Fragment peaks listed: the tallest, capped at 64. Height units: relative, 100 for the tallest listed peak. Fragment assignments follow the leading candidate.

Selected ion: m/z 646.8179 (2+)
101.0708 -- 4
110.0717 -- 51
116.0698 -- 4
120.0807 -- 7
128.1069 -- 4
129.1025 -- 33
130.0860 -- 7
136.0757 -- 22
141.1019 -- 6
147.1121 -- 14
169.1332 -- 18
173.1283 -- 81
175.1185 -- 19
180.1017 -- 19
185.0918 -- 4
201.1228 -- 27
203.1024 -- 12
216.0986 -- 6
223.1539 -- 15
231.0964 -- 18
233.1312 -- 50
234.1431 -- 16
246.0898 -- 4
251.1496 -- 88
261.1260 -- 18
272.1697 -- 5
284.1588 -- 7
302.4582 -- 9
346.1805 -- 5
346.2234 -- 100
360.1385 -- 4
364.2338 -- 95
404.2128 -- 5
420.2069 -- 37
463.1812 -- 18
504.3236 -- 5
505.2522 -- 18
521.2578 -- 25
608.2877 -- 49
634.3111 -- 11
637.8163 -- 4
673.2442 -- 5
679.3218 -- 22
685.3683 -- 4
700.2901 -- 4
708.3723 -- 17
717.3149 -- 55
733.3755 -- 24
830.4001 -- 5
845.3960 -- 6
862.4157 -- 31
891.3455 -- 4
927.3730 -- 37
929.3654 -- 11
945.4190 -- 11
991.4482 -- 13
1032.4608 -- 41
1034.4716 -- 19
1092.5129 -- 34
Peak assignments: 147.11 y1, 404.21 y3, 505.25 y4, 634.31 y5, 733.38 y6, 862.42 y7, 991.45 y8, 1092.51 y9, 201.12 b2, 129.10 y1-H2O, 130.09 y1-NH3, 845.40 y7-NH3, 284.16 b3-H2O, 173.13 a2, 637.82 precursor-H2O^2, 360.14 TEE internal, 101.07 imm(Q)
ID: SITEEVETQEK - very strong, 99%
PTMs: none
Intensity explained: 25%
Precursor neutral mass: 1291.621 Da
Order taken from the database: S1-I2, Q9-E10

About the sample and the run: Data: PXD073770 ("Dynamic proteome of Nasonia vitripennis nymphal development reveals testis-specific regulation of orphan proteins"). Species: Nasonia vitripennis. Proteolytic enzyme: trypsin. The peptides were measured on Q Exactive HF.